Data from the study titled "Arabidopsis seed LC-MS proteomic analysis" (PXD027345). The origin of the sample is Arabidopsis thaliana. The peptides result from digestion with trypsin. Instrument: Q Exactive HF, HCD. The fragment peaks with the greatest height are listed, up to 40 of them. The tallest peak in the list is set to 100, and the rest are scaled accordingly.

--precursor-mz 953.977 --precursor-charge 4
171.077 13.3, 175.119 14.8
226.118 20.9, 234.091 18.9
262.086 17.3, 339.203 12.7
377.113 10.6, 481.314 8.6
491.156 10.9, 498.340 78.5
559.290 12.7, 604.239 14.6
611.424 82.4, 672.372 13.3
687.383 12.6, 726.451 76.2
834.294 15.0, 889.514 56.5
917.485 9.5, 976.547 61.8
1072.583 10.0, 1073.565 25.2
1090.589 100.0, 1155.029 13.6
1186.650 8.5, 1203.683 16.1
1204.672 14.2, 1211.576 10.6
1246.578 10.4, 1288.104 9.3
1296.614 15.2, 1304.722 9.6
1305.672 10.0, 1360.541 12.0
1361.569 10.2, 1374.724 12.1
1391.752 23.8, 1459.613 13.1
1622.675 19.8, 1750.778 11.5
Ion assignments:
175.119,y1
226.118,PQ internal
234.091,a2
262.086,b2
339.203,PQL internal
377.113,b3
481.314,y4-NH3
491.156,b4
498.340,y4
559.290,PQLGY internal
604.239,b5
611.424,y5
672.372,PQLGYI internal
726.451,y6
834.294,b7
889.514,y7
976.547,y8
1072.583,y9-H2O
1073.565,y9-NH3
1090.589,y9
1155.029,b20^2
1186.650,y10-NH3
1203.683,y10
1211.576,b21^2
1246.578,b22-NH3^2
1296.614,b23-H2O^2
1304.722,y11
1360.541,b12
1374.724,y12-NH3
1391.752,y12
1459.613,b13
1622.675,b14
1750.778,b15
Top candidate: C[Carbamidomethyl]TDNLDDPSRADVYKPQLGYISTLNSYDLPILR
Probability: 99%
Modified residues: carbamidomethylation on C1; Chemical formula: C167H262N44O56S; Share of listed intensity explained: 91%; Bond coverage: 20 of 32; Neutral mass: 3811.879 Da; Residues the ladder does not order: C1-T2, P8-D12, P16-Y20, P30-L32